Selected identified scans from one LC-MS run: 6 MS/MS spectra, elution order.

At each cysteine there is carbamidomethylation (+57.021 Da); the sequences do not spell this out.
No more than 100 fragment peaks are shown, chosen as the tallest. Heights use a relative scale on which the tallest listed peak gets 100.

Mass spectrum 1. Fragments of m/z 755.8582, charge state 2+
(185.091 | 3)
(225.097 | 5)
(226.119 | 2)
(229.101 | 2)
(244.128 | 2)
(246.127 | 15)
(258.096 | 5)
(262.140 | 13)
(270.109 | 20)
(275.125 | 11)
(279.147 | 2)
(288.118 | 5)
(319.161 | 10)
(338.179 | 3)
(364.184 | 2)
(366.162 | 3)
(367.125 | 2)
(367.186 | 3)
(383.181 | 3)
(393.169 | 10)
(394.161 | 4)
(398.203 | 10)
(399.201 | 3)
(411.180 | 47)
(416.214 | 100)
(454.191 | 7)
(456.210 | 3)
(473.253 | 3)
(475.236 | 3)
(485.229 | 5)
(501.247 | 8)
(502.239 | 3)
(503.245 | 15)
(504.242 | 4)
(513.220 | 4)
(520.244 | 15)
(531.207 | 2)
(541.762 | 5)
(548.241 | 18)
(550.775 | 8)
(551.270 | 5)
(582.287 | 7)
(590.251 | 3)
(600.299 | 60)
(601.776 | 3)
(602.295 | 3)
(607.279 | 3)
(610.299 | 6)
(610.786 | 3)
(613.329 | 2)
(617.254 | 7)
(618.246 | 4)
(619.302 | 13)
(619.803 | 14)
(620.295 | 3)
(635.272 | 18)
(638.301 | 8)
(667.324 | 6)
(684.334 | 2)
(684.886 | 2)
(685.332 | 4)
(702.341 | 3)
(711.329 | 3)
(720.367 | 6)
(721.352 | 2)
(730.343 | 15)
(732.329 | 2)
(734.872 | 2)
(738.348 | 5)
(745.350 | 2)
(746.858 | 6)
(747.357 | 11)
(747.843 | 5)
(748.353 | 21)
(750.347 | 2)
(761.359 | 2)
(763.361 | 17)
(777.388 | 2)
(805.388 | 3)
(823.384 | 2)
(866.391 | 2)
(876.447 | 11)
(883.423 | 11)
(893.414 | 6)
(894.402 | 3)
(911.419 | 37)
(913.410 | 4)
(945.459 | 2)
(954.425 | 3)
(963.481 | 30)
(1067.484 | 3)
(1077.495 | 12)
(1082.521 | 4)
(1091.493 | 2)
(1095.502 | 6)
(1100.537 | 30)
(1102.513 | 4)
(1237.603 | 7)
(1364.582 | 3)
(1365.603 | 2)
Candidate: CLHHSLYPSPGDK (prob. 0.99)
Mass error: -1.1 ppm; Bond coverage: 10 of 12; Protein match: A-kinase anchor protein 4 (AKAP4, A0A8U0MUB6)
Ions assigned:
PS internal: 185.091
HS internal: 225.097
y2-H2O: 244.128
a2: 246.127
y2: 262.140
PGD internal: 270.109
HH internal: 275.125
y3: 319.161
SLY internal: 364.184
b3-H2O: 393.169
y4-H2O: 398.203
b3: 411.180
y4: 416.214
PSPGD internal: 454.191
b7^2: 456.210
HSLY internal: 501.247
y5: 503.245
a4: 520.244
y10-H2O^2: 541.762
b4: 548.241
y10^2: 550.775
y6-H2O: 582.287
y6: 600.299
a5: 607.279
y11-H2O^2: 610.299
y11-NH3^2: 610.786
y11^2: 619.302
y11^2 isotope: 619.803
b5: 635.272
y12-NH3^2: 667.324
b6-H2O: 730.343
y7-H2O: 745.350
precursor-H2O^2: 746.858
b6: 748.353
y7: 763.361
y8: 876.447
a7: 883.423
b7-H2O: 893.414
b7: 911.419
y9-H2O: 945.459
y9: 963.481
b9-H2O: 1077.495
y10-H2O: 1082.521
b9: 1095.502
y10: 1100.537
y11: 1237.603

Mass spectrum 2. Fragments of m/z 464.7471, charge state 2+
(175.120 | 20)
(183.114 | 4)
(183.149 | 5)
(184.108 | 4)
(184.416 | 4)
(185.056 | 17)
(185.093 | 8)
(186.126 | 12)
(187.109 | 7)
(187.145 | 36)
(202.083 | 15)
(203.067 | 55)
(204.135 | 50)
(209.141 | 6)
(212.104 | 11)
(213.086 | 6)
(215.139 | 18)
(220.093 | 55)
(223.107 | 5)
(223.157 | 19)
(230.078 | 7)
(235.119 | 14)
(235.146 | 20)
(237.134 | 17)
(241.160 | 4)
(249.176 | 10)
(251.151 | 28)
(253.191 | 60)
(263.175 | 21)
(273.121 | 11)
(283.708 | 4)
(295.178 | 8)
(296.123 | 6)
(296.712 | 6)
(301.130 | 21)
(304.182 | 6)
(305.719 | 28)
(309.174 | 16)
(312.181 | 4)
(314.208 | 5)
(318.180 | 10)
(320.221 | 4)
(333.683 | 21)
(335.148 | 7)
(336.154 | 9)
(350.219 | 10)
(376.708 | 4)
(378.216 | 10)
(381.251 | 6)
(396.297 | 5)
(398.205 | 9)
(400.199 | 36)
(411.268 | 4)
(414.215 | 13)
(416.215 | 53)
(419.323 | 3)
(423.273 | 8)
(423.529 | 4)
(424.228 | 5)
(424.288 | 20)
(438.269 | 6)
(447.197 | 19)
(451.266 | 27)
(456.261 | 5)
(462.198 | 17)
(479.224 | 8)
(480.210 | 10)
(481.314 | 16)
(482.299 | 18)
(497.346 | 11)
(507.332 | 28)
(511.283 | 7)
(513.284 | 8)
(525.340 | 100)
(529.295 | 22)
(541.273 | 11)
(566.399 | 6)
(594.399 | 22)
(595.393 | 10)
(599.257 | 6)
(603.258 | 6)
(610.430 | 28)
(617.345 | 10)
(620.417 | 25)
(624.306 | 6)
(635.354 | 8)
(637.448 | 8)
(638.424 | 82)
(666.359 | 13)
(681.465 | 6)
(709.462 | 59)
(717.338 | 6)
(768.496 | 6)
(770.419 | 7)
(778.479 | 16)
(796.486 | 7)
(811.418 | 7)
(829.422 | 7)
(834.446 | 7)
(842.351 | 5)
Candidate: VYHLPDGK (prob. 0.99)
Mass error: -1.9 ppm; Bond coverage: 5 of 7; Protein match: Actin-related protein T3 (ACTRT3, M3Z068)
Ions assigned:
y2-H2O: 186.126
y2-NH3: 187.109
y2: 204.135
a2: 235.146
y6^2: 333.683
y4-H2O: 398.205
b3: 400.199
y4: 416.215
b4: 513.284
y5: 529.295
y6: 666.359
y7-H2O: 811.418
y7: 829.422

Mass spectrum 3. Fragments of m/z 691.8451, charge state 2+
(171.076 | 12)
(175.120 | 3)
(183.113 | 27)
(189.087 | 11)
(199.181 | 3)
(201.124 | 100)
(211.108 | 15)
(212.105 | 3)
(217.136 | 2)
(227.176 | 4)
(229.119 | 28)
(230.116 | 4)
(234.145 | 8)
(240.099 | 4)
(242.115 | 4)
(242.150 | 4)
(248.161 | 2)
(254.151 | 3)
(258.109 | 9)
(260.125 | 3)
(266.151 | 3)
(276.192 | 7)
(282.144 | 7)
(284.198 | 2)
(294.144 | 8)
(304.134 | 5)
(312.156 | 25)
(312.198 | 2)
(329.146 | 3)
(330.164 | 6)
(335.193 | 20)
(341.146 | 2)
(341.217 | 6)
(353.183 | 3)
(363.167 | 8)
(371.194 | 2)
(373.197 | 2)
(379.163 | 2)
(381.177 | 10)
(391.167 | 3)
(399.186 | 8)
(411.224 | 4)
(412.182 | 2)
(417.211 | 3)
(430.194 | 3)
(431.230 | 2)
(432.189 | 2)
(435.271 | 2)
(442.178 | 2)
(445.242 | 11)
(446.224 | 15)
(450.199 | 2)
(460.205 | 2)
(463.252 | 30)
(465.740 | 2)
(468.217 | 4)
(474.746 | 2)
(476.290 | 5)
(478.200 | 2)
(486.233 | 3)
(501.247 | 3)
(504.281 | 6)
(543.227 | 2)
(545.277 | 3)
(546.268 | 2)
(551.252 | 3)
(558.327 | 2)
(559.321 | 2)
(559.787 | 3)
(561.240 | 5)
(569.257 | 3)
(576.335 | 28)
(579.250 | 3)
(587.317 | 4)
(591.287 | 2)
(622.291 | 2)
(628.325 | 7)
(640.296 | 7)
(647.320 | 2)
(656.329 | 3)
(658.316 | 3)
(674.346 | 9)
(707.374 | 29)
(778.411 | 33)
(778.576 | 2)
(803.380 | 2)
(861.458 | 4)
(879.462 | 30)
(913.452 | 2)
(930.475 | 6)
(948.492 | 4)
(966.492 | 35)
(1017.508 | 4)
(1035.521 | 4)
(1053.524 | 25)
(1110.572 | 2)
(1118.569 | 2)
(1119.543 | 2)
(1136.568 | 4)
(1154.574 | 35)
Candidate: EVTSSTAMIQTSK (prob. 0.99)
Mass error: -0.2 ppm; Bond coverage: 10 of 12
Ions assigned:
TS-H2O internal: 171.076
TS internal: 189.087
a2: 201.124
b2-H2O: 211.108
QT-H2O internal: 212.105
b2: 229.119
QT internal: 230.116
y2: 234.145
STA-H2O internal: 242.115
IQ internal: 242.150
STA internal: 260.125
TAM internal: 304.134
b3-H2O: 312.156
b3: 330.164
y3: 335.193
STAM internal: 391.167
b4-H2O: 399.186
y8-H2O^2: 431.230
y4-H2O: 445.242
y4-NH3: 446.224
y4: 463.252
y9-H2O^2: 474.746
y5-H2O: 558.327
y5: 576.335
y6: 707.374
y7: 778.411
y8-H2O: 861.458
y8: 879.462
y9: 966.492
y10-H2O: 1035.521
y10: 1053.524
y11-H2O: 1136.568
y11: 1154.574

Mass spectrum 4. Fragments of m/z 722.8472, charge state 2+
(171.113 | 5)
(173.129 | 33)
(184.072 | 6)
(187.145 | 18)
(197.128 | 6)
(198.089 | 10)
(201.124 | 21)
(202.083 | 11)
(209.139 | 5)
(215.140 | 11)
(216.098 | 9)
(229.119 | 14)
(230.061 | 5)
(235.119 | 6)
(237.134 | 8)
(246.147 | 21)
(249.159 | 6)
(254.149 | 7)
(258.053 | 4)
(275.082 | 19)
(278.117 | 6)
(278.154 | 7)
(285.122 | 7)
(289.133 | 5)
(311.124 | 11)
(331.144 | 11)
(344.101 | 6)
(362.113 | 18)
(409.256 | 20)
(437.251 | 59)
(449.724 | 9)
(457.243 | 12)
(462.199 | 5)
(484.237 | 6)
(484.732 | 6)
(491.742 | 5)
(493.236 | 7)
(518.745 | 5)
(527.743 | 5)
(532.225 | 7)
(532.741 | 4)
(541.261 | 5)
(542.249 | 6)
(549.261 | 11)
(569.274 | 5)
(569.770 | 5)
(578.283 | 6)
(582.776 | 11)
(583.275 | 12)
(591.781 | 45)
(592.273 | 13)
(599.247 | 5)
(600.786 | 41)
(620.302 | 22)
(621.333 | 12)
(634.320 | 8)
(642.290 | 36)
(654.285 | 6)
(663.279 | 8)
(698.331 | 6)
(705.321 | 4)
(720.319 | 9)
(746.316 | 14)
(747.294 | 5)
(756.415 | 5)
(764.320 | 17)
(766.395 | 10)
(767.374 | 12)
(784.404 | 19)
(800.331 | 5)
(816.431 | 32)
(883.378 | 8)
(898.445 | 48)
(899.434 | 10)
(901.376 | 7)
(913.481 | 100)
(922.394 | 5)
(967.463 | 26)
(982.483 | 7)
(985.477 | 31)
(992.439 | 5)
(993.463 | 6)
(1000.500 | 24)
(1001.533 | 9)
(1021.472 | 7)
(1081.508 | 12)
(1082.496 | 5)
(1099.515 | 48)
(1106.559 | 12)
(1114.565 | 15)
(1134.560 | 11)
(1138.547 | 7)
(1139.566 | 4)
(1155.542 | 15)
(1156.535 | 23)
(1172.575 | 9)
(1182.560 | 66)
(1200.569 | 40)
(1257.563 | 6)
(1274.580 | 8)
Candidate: AVCNSPPVACELK (prob. 0.99)
Mass error: -3.6 ppm; Bond coverage: 7 of 12; Protein match: Inactive ribonuclease-like protein 10 (RNASE10, M3Z3V8)
Ions assigned:
b2: 171.113
b3: 331.144
y8^2: 457.243
b5: 532.225
y4: 549.261
y5: 620.302
y7: 816.431
y8: 913.481
y9: 1000.500
y10: 1114.565
y11-NH3: 1257.563
y11: 1274.580

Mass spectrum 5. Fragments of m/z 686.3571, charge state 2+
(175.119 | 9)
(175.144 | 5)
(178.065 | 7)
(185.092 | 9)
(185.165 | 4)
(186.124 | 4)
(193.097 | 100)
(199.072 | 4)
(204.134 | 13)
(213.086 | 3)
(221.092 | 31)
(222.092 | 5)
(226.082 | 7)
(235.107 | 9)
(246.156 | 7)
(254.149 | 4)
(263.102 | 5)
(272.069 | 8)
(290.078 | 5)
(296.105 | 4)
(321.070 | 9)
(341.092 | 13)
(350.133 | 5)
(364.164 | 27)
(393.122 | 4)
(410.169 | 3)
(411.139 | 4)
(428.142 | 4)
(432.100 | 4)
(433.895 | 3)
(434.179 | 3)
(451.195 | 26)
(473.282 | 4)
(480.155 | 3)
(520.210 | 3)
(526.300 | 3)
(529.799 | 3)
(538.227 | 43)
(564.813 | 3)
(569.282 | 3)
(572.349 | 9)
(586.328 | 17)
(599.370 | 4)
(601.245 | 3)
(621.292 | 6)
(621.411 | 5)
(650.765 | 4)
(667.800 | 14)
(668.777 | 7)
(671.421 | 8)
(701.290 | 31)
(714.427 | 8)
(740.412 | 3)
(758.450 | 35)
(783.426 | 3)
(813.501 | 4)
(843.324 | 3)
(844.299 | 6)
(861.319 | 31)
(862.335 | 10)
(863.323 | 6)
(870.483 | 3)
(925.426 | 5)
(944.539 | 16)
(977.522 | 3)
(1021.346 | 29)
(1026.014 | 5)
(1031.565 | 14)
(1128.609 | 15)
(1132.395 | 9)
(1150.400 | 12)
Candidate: ENPSWSVVQVAR (prob. 0.99)
Mass error: +3.9 ppm; Bond coverage: 9 of 11; Protein match: High mobility group protein B4 (HMGB4, A0A8U0ME06)
Ions assigned:
y1: 175.119
b2-H2O: 226.082
y2: 246.156
b4-H2O: 410.169
y4: 473.282
y10^2: 564.813
y5: 572.349
y6: 671.421
b6: 701.290
y7: 758.450
y8: 944.539
y9: 1031.565
y10: 1128.609

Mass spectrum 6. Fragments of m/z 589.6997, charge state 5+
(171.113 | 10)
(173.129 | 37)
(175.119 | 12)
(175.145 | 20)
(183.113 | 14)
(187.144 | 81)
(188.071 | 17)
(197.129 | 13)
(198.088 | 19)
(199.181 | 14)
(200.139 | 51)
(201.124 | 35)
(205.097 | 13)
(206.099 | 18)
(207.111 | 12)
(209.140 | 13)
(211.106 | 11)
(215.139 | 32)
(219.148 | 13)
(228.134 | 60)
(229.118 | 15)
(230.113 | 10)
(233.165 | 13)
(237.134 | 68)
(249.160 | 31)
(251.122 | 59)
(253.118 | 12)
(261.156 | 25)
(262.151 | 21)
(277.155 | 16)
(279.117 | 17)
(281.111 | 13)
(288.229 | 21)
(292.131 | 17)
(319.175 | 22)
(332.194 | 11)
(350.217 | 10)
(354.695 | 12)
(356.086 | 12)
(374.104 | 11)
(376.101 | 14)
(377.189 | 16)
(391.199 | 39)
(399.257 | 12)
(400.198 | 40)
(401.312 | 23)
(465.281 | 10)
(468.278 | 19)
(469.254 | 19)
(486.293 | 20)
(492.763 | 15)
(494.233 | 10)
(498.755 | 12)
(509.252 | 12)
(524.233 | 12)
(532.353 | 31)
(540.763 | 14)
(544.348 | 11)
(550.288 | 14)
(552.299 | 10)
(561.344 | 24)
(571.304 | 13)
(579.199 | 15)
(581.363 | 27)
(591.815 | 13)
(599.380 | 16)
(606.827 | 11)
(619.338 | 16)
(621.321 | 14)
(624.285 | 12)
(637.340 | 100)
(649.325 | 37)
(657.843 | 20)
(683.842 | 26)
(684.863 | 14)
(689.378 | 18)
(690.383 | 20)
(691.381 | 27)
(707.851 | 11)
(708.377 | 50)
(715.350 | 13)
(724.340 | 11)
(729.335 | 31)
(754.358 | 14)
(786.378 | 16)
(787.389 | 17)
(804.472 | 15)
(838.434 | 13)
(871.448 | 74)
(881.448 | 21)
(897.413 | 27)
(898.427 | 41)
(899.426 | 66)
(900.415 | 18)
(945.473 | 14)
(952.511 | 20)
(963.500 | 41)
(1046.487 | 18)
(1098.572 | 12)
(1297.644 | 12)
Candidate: VHYPKLEVSEDCLYLNIYAPAHANK (prob. 0.99)
Mass error: +1.1 ppm; Bond coverage: 13 of 24
Ions assigned:
a2: 209.140
b2: 237.134
y2: 261.156
y6^2: 319.175
y3: 332.194
y7^2: 354.695
YLN internal: 391.199
b3: 400.198
PKLE internal: 468.278
y4: 469.254
y9^2: 492.763
b10^2: 591.815
y6: 637.340
b11^2: 649.325
y7: 708.377
b12^2: 729.335
y8: 871.448
y10: 1098.572
b11: 1297.644

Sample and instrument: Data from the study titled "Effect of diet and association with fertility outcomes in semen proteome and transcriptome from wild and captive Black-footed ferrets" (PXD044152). Sample organism: Mustela nigripes. Semen from wild and captive black-footed ferrets kept on different diets (wild prairie dog diet, control horsemeat diet, vitamin E supplemented diet, carcass diet) was profiled by proteomics and transcriptomics to explore links between diet, captivity and fertility. For proteomics, semen from animals of the same diet group was pooled because protein amounts were small. Semen pellets lysed in RIPA buffer with protease/phosphatase inhibitors; S-Trap tryptic digestion; C18 nanoLC (60 min) on Orbitrap Exploris 480, data-dependent top-30 HCD acquisition; label-free quantification with MSFragger/IonQuant. Experimental condition: material: semen (pooled by diet group); method: C18 nanoLC 60 min, Orbitrap Exploris 480, data-dependent acquisition. The digestion used trypsin.